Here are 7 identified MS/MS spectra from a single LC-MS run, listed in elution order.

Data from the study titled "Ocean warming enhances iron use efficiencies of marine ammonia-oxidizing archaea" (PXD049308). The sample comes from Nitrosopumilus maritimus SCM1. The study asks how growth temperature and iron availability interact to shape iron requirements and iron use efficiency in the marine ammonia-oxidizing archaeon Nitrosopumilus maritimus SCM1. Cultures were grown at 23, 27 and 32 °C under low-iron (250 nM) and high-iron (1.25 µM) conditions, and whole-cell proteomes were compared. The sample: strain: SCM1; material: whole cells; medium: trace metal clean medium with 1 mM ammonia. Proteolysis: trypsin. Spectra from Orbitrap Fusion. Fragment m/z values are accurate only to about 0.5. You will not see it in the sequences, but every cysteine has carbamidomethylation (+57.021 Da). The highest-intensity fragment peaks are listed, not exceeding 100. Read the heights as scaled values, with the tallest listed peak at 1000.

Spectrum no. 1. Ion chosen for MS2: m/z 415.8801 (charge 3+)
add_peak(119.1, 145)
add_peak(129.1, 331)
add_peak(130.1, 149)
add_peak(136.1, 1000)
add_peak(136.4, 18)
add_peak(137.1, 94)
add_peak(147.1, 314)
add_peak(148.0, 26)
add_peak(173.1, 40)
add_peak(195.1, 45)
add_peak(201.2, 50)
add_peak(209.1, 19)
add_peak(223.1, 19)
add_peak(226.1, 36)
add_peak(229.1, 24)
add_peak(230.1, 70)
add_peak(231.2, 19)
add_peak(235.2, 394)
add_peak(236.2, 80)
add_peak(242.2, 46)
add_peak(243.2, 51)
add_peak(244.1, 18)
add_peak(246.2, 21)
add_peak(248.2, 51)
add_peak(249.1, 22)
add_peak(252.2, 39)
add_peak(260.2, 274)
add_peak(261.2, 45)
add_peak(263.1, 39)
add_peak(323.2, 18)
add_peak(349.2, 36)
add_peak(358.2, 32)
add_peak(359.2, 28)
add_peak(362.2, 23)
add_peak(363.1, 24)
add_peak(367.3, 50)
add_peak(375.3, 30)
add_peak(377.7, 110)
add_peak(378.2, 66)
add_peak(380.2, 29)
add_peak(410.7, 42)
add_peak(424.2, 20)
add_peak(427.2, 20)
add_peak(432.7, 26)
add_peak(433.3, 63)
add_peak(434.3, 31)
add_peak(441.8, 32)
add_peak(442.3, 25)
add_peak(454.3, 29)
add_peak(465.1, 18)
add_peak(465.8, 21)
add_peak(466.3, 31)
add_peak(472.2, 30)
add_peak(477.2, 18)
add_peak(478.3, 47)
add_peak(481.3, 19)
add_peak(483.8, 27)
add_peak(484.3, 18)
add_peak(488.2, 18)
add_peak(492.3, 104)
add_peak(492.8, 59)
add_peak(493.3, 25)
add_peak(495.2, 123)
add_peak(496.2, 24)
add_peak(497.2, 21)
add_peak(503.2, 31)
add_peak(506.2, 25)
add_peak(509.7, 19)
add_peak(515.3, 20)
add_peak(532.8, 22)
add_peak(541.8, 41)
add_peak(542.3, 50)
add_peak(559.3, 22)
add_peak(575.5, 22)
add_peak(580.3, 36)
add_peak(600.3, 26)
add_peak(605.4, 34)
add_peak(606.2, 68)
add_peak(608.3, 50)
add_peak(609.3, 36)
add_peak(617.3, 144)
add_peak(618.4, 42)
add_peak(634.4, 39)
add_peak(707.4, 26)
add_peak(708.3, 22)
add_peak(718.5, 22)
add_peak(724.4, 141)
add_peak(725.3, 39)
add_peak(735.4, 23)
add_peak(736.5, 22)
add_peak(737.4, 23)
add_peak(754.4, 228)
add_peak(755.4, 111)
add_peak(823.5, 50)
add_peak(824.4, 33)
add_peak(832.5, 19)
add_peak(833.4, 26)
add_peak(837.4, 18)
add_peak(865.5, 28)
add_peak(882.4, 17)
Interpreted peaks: 147.1: y1, 260.2: y2, 375.3: y3, 503.2: y4, 617.3: y5, 754.4: y6, 377.7: y6²⁺, 882.4: y7, 263.1: b2, 129.1: y1-H2O, 235.2: a2, 492.3: b4 or y8²⁺, 136.1: Imm-Y, 618.4: y5 isotope, 755.4: y6 isotope
Candidates:
  YVTQHNQDLK 0.99
Molecular formula: C54H84N16O18
Precursor neutral mass: 1244.618 Da

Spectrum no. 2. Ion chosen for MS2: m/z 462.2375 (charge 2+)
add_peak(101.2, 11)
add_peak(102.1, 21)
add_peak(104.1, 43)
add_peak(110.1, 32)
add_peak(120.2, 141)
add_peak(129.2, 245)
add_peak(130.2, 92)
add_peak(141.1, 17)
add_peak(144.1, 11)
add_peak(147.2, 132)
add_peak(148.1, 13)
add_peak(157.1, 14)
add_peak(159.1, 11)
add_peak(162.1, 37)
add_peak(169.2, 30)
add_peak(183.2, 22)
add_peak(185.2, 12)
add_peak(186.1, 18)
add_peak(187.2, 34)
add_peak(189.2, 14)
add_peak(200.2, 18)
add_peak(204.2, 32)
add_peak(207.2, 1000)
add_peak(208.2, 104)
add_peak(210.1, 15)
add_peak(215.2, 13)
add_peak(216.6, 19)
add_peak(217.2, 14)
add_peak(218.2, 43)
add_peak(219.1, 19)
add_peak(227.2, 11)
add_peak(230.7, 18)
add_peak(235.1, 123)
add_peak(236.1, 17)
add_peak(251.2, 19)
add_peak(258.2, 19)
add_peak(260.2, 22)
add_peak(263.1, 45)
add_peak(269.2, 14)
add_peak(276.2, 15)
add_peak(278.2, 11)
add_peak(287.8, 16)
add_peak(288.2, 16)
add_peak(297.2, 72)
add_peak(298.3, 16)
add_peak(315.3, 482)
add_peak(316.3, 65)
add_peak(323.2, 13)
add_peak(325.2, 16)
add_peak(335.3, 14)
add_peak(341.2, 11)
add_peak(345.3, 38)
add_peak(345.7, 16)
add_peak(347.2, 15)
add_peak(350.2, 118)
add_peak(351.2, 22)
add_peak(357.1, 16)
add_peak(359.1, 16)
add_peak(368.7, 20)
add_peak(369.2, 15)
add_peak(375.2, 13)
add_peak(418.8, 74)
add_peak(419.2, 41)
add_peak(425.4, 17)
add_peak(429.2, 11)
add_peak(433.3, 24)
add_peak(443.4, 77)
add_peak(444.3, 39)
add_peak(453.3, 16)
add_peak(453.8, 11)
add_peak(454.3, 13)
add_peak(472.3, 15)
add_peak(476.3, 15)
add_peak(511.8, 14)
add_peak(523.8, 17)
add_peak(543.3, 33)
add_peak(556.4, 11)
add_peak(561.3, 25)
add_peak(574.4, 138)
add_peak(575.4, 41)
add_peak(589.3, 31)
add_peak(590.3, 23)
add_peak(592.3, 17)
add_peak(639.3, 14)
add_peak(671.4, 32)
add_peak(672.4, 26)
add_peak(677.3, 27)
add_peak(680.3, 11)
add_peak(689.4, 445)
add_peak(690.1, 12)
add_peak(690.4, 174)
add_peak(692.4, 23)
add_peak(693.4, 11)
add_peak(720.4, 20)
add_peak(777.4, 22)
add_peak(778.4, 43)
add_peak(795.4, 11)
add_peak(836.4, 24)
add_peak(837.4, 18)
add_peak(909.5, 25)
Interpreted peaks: 147.2: y1, 218.2: y2, 315.3: y3, 443.4: y4, 574.4: y5, 689.4: y6, 836.4: y7, 418.8: y7²⁺, 235.1: b2, 350.2: b3, 777.4: b7, 129.2: y1-H2O, 297.2: y3-H2O, 671.4: y6-H2O, 207.2: a2, 104.1: Imm-M, 120.2: Imm-F, 351.2: b3 isotope, 575.4: y5 isotope
Candidates:
  SFDMKPAK 0.99
Molecular formula: C41H66N10O12S
Precursor neutral mass: 922.460 Da

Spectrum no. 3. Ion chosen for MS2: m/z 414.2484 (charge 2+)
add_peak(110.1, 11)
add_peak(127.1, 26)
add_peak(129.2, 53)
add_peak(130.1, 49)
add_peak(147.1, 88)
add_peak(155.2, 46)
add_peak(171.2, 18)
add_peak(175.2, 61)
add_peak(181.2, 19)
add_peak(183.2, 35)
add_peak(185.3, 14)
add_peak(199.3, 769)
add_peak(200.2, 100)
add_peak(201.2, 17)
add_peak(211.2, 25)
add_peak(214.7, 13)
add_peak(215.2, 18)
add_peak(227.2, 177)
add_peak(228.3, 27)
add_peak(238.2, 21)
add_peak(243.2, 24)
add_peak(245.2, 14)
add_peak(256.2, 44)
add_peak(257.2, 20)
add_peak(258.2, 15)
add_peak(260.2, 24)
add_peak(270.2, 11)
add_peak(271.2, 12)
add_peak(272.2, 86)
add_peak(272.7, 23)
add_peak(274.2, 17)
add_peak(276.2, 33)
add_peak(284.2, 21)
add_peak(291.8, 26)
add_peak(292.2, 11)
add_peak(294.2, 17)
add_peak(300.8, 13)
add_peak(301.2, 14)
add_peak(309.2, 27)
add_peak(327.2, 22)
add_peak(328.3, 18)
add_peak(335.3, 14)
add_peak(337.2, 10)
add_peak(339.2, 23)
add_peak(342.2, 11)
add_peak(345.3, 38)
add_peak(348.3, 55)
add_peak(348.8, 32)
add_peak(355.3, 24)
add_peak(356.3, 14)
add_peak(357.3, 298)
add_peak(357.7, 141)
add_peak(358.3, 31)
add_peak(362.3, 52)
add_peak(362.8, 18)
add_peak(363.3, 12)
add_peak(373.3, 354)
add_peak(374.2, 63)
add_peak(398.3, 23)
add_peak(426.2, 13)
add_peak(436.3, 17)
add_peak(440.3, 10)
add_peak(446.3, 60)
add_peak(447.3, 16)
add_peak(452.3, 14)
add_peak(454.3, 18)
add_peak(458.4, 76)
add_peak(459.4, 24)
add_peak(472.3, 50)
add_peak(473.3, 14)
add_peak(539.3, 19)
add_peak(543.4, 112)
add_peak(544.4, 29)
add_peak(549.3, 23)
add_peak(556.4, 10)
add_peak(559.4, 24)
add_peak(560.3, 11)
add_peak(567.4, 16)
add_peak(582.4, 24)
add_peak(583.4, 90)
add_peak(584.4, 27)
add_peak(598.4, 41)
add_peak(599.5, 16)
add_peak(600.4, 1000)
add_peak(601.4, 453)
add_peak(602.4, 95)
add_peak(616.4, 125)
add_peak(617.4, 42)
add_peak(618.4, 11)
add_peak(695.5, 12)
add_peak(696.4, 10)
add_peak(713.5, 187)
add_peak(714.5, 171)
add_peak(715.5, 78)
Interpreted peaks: 147.1: y1, 276.2: y2, 373.3: y3, 472.3: y4, 601.4: y5, 714.5: y6, 357.7: y6²⁺, 227.2: b2, 129.2: y1-H2O, 355.3: y3-H2O, 583.4: y5-H2O, 199.3: a2, 374.2: y3 isotope, 473.3: y4 isotope, 602.4: y5 isotope, 715.5: y6 isotope
Candidates:
  ILEVPEK 0.99
Molecular formula: C38H66N8O12
Precursor neutral mass: 826.482 Da

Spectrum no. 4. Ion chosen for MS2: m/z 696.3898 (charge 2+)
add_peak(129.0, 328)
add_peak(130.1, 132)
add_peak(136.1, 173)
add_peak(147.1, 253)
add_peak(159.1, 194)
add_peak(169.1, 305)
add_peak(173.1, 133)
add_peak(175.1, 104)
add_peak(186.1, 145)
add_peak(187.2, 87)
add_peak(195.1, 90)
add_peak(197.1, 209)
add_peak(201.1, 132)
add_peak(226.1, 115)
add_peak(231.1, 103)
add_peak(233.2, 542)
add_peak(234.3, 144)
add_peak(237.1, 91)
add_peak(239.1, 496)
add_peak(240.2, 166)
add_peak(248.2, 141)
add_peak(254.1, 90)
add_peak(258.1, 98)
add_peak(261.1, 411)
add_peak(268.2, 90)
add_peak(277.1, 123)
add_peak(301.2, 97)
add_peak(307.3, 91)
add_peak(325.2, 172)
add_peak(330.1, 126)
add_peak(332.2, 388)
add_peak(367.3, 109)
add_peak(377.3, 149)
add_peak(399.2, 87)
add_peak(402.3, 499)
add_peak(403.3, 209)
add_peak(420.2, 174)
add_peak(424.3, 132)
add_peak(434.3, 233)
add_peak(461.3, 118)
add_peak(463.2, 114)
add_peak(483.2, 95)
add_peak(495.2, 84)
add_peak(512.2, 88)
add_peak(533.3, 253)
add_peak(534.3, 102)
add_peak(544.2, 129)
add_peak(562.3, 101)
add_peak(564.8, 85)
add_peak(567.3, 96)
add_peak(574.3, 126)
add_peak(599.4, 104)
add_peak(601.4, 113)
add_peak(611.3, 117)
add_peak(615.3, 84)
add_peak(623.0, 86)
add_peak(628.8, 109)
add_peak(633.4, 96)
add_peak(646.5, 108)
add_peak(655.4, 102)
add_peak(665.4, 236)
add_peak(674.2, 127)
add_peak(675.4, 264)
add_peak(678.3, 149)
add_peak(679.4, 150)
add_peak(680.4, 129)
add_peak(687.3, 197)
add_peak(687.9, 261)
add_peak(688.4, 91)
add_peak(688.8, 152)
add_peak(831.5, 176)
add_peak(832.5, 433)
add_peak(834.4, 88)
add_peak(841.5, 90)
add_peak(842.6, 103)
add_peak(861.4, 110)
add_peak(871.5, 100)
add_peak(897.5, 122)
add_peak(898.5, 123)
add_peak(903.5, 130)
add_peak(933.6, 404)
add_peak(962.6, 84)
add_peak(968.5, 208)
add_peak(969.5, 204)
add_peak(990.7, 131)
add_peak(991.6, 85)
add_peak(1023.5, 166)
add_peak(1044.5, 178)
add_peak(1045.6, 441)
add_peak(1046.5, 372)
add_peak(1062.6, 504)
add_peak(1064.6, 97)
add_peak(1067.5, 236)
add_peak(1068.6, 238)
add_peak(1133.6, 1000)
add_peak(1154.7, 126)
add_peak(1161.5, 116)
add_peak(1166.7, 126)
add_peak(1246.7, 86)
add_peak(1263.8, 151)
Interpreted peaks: 147.1: y1, 248.2: y2, 402.3: y4, 897.5: y8, 968.5: y9, 1067.5: y10, 1166.7: y11, 1263.8: y12, 226.1: b2, 325.2: b3, 424.3: b4, 495.2: b5, 990.7: b9, 129.0: y1-H2O, 307.3: b3-H2O, 687.3: precursor-H2O²⁺, 136.1: Imm-Y, 991.6: b9 isotope
Candidates:
  KPVVAGQFYPGTK 0.99
Molecular formula: C66H102N16O17
Precursor neutral mass: 1390.765 Da

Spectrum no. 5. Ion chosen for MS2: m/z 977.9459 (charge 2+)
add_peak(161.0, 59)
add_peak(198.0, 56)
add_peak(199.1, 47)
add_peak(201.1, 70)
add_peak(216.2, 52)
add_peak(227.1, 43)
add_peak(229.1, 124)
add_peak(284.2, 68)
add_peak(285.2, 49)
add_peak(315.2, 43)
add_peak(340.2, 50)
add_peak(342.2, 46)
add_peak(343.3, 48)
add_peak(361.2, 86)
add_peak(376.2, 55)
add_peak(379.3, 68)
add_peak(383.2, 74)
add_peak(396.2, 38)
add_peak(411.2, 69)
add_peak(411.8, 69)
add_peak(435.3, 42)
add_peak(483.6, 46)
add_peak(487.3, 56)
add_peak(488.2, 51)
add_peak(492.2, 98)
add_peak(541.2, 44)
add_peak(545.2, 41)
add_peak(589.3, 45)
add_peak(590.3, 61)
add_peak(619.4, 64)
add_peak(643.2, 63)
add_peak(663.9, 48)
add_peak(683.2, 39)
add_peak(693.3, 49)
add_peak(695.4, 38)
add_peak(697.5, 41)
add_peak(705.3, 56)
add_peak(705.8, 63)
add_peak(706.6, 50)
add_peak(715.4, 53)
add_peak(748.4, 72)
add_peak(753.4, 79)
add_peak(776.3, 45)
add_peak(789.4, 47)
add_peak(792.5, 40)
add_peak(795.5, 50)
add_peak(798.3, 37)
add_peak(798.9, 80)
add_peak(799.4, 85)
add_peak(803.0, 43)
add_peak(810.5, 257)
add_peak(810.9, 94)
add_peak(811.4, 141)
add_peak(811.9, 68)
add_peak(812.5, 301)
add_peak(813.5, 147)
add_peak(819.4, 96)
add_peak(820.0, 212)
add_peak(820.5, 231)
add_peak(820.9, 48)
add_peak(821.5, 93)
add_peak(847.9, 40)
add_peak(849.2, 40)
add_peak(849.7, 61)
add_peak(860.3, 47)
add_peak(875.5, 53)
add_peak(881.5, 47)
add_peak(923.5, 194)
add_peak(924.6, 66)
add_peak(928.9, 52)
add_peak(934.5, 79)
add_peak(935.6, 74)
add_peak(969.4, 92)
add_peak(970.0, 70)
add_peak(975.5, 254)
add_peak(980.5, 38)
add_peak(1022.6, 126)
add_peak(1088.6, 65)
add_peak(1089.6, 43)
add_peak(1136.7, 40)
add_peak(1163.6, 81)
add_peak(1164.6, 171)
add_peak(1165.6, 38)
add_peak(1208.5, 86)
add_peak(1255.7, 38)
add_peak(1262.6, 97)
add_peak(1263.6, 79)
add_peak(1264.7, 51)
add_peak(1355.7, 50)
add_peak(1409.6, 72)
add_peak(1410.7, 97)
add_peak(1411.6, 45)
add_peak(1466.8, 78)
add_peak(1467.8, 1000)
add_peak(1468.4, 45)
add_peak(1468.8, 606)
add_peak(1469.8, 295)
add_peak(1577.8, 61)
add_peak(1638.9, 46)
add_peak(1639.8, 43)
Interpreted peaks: 284.2: y2, 383.2: y3, 619.4: y5, 748.4: y6, 934.5: y8, 1163.6: y10, 1262.6: y11, 1409.6: y12, 819.4: y14²⁺, 693.3: b6, 792.5: b7, 860.3: y7-NH3, 810.5: y14-H2O²⁺, 161.0: a2, 1263.6: y11 isotope
Candidates:
  GMEPMFVNDGEEHVVHK 0.90
Molecular formula: C84H127N23O27S2
Precursor neutral mass: 1953.877 Da

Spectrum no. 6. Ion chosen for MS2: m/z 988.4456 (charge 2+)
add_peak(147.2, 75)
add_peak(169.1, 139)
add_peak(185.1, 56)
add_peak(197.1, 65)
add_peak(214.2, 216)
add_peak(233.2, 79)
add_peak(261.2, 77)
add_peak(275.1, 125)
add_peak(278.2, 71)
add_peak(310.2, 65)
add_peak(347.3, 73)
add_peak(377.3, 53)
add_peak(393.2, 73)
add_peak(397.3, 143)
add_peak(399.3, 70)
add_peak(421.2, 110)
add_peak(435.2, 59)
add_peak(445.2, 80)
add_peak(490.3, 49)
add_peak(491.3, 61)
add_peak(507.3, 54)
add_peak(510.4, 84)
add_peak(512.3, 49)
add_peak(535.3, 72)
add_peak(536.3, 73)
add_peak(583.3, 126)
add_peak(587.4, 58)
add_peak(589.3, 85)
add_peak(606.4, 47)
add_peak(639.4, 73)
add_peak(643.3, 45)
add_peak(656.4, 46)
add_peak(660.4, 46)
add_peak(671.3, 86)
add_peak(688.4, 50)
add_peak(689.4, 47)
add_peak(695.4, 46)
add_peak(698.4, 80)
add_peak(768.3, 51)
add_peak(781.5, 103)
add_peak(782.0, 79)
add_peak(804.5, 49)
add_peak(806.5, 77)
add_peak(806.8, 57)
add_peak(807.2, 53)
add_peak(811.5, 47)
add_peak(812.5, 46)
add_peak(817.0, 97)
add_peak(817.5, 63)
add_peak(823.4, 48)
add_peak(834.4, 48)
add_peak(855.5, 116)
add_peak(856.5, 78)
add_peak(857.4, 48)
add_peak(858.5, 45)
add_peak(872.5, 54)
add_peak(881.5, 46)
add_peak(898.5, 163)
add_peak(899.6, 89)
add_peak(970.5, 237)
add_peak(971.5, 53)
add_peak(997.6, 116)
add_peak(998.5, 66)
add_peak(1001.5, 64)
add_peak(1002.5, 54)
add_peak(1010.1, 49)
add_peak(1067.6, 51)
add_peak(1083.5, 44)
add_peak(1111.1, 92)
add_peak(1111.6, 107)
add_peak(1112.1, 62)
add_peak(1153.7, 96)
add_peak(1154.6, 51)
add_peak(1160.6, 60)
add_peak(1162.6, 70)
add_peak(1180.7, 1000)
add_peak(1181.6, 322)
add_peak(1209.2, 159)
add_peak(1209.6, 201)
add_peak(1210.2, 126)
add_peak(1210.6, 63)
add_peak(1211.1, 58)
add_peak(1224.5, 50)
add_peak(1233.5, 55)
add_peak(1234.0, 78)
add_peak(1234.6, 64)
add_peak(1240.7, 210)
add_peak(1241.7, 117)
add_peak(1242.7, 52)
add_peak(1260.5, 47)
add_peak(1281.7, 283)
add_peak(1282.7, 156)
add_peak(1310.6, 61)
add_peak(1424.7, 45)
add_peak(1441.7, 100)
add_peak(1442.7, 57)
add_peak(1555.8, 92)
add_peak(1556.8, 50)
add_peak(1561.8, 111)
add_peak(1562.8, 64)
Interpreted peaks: 147.2: y1, 347.3: y3, 510.4: y4, 639.4: y5, 855.5: y7, 970.5: y8, 1083.5: y9, 1180.7: y10, 1281.7: y11, 1441.7: y12, 1555.8: y13, 261.2: b2, 421.2: b3, 535.3: b4, 695.4: b5, 1162.6: y10-H2O, 1424.7: y12-NH3, 233.2: a2, 393.2: a3, 507.3: a4, 768.3: a6, 856.5: y7 isotope, 971.5: y8 isotope, 1181.6: y10 isotope, 1282.7: y11 isotope, 1442.7: y12 isotope, 1556.8: y13 isotope
Candidates:
  LFCNCTPIDTDEYSIK 0.99
Molecular formula: C85H130N20O30S2
Precursor neutral mass: 1974.877 Da

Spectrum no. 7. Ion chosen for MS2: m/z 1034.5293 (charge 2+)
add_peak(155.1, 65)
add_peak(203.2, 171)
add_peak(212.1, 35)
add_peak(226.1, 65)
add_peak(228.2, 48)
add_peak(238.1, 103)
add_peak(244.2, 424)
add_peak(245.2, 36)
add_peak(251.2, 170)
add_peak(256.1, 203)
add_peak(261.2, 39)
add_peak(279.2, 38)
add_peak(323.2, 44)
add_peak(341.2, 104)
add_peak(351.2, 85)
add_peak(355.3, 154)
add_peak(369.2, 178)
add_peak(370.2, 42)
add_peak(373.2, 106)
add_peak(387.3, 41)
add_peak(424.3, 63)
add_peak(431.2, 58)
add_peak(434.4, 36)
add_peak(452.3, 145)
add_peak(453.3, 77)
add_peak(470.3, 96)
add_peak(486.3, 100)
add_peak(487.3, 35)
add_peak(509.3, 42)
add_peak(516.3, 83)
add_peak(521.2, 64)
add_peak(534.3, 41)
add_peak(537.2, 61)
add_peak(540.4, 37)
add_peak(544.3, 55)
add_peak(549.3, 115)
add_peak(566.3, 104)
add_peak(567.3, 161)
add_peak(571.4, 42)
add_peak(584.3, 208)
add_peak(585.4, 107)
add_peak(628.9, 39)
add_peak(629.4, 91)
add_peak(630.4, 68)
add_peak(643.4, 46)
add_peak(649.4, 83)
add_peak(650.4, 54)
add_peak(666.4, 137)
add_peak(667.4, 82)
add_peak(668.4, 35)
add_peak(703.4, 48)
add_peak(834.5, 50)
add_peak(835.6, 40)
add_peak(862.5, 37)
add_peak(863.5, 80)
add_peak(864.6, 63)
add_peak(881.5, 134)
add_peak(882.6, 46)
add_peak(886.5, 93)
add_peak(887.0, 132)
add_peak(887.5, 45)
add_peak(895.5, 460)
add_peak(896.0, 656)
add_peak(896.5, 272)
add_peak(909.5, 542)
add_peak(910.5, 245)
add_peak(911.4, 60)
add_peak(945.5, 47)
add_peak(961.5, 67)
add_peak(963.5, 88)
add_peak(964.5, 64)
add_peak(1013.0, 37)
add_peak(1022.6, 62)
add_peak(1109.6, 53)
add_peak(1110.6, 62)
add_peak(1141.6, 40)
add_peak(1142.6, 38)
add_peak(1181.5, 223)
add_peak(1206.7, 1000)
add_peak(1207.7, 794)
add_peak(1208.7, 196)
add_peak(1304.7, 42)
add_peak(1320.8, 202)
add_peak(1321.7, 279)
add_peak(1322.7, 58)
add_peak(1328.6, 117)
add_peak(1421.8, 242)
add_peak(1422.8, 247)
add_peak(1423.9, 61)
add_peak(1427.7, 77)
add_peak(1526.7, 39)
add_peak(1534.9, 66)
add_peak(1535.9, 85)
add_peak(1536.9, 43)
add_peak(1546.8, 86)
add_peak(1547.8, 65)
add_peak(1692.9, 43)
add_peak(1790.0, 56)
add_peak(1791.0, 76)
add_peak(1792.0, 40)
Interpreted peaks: 244.2: y2, 373.2: y3, 486.3: y4, 649.4: y5, 909.5: y7, 1022.6: y8, 1109.6: y9, 1206.7: y10, 1320.8: y11, 1421.8: y12, 1534.9: y13, 1692.9: y15, 1790.0: y16, 895.5: y16²⁺, 279.2: b2, 534.3: b5, 862.5: b8, 226.1: y2-H2O, 355.3: y3-H2O, 886.5: y16-H2O²⁺, 261.2: b2-H2O, 516.3: b5-H2O, 629.4: b6-H2O, 1141.6: b11-H2O, 251.2: a2, 834.5: a8, 487.3: y4 isotope, 910.5: y7 isotope, 1207.7: y10 isotope, 1422.8: y12 isotope, 1791.0: y16 isotope
Candidates:
  FMPGTLTNPSLPYYIEPK 0.99
Molecular formula: C98H146N20O27S
Precursor neutral mass: 2067.044 Da